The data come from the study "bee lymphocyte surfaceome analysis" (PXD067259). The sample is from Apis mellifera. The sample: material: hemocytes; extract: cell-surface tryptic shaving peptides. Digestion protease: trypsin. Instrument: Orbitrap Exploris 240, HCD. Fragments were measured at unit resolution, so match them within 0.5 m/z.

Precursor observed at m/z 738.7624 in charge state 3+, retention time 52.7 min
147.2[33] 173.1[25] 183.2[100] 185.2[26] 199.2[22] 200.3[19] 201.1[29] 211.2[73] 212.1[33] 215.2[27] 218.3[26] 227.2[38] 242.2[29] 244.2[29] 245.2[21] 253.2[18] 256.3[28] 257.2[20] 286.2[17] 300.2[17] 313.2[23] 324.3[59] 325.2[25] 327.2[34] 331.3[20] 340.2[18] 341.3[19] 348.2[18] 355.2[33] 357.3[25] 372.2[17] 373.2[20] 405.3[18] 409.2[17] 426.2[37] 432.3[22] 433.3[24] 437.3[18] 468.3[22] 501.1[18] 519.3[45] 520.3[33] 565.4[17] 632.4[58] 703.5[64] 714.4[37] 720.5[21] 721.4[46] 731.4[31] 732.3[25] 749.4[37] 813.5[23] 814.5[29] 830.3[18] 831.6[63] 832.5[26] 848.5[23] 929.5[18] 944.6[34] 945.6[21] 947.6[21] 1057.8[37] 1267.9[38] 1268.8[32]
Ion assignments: y1 at 147.2, y2 at 218.3, y3 at 331.3, y4 at 432.3, y5 at 519.3, y6 at 632.4, y7 at 703.5, y8 at 831.6, y9 at 944.6, y10 at 1057.8, y12 at 1267.9, b3 at 405.3, b6 at 749.4, b8 at 947.6, y2-NH3 at 201.1, y3-H2O at 313.2, y8-H2O at 813.5, y8-NH3 at 814.5, b6-H2O at 731.4, b8-H2O at 929.5, a6 at 721.4, b7 or b15++ at 848.5, y8 13C at 832.5, y9 13C at 945.6, y12 13C at 1268.8
Peptide candidates:
1. QYLDQTVVPILLQALSTLAK - high
Calculated monoisotopic mass: 2213.2671 Da
Mass error: -0.8 ppm
Backbone bonds with an ion: 13 of 19
Organism: Apis mellifera
Measured neutral mass: 2213.265 Da
Order not fixed by the main ion series: Q1-L3, D4-T6, P9-I10